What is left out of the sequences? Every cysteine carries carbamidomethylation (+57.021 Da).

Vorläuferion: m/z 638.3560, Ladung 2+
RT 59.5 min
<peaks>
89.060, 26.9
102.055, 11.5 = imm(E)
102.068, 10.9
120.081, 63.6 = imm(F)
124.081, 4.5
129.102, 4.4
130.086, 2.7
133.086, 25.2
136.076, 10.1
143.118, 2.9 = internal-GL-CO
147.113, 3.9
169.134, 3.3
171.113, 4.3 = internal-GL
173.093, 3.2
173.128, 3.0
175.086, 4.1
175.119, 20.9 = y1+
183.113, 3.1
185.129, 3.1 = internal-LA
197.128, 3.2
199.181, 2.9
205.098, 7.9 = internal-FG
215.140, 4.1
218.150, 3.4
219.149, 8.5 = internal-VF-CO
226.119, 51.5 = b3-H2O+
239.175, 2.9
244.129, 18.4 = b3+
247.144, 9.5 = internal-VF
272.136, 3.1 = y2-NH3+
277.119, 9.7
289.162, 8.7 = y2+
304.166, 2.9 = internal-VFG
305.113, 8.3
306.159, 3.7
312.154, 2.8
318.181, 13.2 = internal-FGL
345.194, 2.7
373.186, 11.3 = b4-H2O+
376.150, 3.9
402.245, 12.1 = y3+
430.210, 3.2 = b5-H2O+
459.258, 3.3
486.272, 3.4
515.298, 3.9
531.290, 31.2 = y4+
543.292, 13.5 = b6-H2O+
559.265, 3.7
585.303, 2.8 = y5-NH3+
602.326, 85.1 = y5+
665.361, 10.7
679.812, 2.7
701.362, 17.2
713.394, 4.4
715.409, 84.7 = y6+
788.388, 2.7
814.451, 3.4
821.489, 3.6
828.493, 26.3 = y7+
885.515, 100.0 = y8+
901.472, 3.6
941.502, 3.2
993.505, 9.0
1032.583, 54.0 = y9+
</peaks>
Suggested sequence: GSVFGLLAEINR - 99%
Mods: none
Molecular formula: C57H94N16O17
Precursor error: -0.7 ppm
Bond coverage: 9 of 11
From protein: Cation or drug efflux system protein (slr0369, Q55584)
Protein's organism: Synechocystis sp.
Observed mass: 1274.697 Da

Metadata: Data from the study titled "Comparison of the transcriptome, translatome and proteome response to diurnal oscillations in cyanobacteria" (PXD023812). The sample is from Synechocystis sp. PCC 6803 substr. GT-I. The sample: strain: PCC 6803 substrain GT-I; material: cells; medium: BG-11; setting: turbidostat photobioreactor, artificial day-night light regime, 7% CO2. The protein sample was treated with trypsin for digestion. Fragmentation: HCD; instrument: Q Exactive HF.